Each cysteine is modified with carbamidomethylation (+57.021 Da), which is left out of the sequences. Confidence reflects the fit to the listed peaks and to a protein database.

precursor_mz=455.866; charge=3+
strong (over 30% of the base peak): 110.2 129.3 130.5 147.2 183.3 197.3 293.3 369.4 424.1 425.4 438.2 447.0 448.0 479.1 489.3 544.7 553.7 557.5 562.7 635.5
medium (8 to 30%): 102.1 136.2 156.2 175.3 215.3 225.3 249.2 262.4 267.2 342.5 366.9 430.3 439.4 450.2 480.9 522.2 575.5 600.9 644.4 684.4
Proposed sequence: EAGDFYYMAGNK (60%) / FCDQMMQHLR (5%)
Observed mass: 1364.576 Da
Ion assignments for the leading candidate: a1 = 102.1, immonium Y = 136.2, y1 = 147.2, y6++ or b6++ = 342.5, y7++ or b7++ = 424.1, prec-H2O+++ = 450.2, b8++ = 489.3, b10++ = 553.7

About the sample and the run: The material is from Mus musculus. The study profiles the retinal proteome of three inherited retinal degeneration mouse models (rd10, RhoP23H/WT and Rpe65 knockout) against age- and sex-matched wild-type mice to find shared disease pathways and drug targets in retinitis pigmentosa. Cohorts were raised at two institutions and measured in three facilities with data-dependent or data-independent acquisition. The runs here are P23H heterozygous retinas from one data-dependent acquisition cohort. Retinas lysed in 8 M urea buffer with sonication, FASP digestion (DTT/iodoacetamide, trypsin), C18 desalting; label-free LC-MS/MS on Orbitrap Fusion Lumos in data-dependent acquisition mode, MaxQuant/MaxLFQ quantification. The peptides result from digestion with trypsin. Instrument: Orbitrap Fusion Lumos; fragmentation: HCD. Fragment tolerance: 0.5 m/z.